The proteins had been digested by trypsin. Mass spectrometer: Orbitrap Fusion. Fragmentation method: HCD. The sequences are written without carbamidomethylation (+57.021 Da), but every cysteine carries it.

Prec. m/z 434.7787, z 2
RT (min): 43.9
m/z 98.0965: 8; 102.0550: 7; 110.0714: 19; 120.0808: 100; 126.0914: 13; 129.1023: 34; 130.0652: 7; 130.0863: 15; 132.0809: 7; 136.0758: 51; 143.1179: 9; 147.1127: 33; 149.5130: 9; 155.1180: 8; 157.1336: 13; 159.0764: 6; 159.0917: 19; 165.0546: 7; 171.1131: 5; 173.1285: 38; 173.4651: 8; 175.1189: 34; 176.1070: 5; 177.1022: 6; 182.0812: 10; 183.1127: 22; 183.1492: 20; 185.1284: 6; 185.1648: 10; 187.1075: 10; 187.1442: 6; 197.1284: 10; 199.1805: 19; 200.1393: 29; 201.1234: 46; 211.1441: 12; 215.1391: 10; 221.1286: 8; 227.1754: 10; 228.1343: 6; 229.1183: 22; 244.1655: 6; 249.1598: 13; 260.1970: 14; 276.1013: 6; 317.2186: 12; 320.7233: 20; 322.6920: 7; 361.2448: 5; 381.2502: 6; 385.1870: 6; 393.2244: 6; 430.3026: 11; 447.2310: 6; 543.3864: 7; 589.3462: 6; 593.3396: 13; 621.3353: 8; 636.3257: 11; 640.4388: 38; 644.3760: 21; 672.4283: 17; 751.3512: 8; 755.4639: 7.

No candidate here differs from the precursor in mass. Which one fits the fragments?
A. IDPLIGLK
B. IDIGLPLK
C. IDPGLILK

A, sequence IDPLIGLK. Count of matched b and y ions: 9 for A, 6 for B and 7 for C.

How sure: confident
Fragment annotation:
* 201.1234 = a2
* 640.4388 = y6
* 129.1023 = y1-H2O
* 147.1127 = y1
* 229.1183 = b2
* 320.7233 = y6++
* 130.0863 = y1-NH3
* 260.1970 = y2
* 317.2186 = y3
* 430.3026 = y4
* 755.4639 = y7
* 543.3864 = y5
* 381.2502 = int(PLIG)